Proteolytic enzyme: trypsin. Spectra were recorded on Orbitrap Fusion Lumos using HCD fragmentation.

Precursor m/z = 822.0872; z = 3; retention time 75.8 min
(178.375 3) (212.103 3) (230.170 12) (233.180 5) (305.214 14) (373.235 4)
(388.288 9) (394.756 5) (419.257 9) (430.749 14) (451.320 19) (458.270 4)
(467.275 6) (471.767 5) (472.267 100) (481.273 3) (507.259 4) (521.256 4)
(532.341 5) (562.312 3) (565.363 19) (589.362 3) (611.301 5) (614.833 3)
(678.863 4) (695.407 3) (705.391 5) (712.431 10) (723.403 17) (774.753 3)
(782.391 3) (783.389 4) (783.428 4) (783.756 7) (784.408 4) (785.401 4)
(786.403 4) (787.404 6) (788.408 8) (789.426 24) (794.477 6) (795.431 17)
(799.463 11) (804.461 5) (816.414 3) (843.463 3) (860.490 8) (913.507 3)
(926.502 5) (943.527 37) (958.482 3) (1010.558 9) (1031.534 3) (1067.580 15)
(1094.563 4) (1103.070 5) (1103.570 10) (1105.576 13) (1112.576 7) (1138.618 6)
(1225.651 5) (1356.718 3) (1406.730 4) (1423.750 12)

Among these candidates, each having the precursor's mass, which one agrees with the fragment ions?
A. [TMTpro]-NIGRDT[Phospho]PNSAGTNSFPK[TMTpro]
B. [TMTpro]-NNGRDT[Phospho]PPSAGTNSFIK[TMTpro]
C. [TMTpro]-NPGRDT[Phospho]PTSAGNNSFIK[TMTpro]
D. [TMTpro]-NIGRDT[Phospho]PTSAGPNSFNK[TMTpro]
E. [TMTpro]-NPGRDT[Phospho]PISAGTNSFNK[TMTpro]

Answer D: [TMTpro]-NIGRDT[Phospho]PTSAGPNSFNK[TMTpro].

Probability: 0.99
Marked peaks:
- b6-H3PO4++, 472.267
- b6-H3PO4, 943.527
- precursor-H3PO4+++, 789.426
- y1, 451.320
- y2, 565.363
- y7, 1067.580
- b5++, 430.749
- whole tag, 305.214
- y11, 1423.750
- y4, 799.463
- y3, 712.431
- y6, 1010.558
- b1, 419.257
- b5, 860.490
- y8, 1138.618
- b8-H2O++, 611.301
- y9, 1225.651
- b2, 532.341
- b11-H3PO4++, 678.863
- b13-H3PO4++, 784.408
- b6++, 521.256
- b4++, 373.235
- y11-NH3, 1406.730
- int PN, 212.103
- precursor-NH3+++, 816.414
- y5, 913.507
- b16-H3PO4++, 958.482
- y3-NH3, 695.407
- b5-NH3, 843.463
- b3, 589.362
- b9-H3PO4++, 614.833
- b11-H3PO4, 1356.718